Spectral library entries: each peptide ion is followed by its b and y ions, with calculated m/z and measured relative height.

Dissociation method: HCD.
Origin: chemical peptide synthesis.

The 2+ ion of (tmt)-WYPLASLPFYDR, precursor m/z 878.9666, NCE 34
175.119 450 y1
290.146 40 y2
416.250 949 b1
579.313 829 b2
676.366 30 b3
697.330 200 y5
789.450 80 b4
810.414 40 y6
860.487 160 b5
897.446 120 y7
947.519 180 b6
968.484 110 y8
1060.603 200 b7
1081.568 80 y9
1178.620 999 y10
1341.684 400 y11
1582.814 100 b11

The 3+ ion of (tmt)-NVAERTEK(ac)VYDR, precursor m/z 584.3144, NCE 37
175.119 999 y1
290.146 50 y2
344.213 140 b1
361.695 10 y5^2+
400.235 110 b5^2+
443.282 150 b2
450.759 20 b6^2+
453.209 120 y3
514.319 120 b3
515.280 100 b7^2+
552.278 100 y4
554.791 80 y8^2+
600.333 160 b8^2+
643.361 70 b4
649.867 80 b9^2+
654.831 20 y10^2+
704.365 20 y11^2+
722.383 70 y5
731.399 30 b10^2+
788.912 170 b11^2+
851.426 30 y6
952.473 40 y7
1029.553 30 b7

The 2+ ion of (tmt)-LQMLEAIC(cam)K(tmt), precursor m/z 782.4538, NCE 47
343.254 979 b1
376.276 270 y1
471.313 999 b2
536.306 300 y2
602.353 370 b3
649.390 70 y3
715.437 170 b4
720.428 80 y4
844.480 260 b5
849.470 30 y5
915.517 80 b6
962.554 20 y6
1028.601 10 b7
1093.595 10 y7

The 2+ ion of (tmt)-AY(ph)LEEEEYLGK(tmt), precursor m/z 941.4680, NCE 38
301.207 589 b1
376.276 430 y1
433.297 999 y2
544.237 500 b2
546.381 509 y3
657.321 240 b3
709.445 420 y4
786.364 400 b4
838.487 250 y5
915.406 300 b5
967.530 190 y6
1044.449 310 b6
1096.572 170 y7
1173.491 380 b7
1225.615 140 y8
1336.555 220 b8
1338.699 90 y9
1449.639 110 b9
1506.660 50 b10
1581.729 40 y10

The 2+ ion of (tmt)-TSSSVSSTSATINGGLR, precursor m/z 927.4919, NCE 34
175.119 700 y1
331.218 793 b1
402.246 185 y4
418.250 381 b2
505.282 422 b3
516.289 258 y5
592.314 679 b4
629.373 206 y6
691.382 773 b5
730.421 196 y7
778.414 391 b6
801.458 278 y8
865.446 268 b7
888.490 350 y9
966.494 258 b8
989.537 268 y10
1053.526 196 b9
1076.569 381 y11
1124.563 247 b10
1163.601 999 y12
1225.611 237 b11
1262.670 360 y13
1338.695 165 b12
1349.702 381 y14
1436.734 319 y15
1523.766 515 y16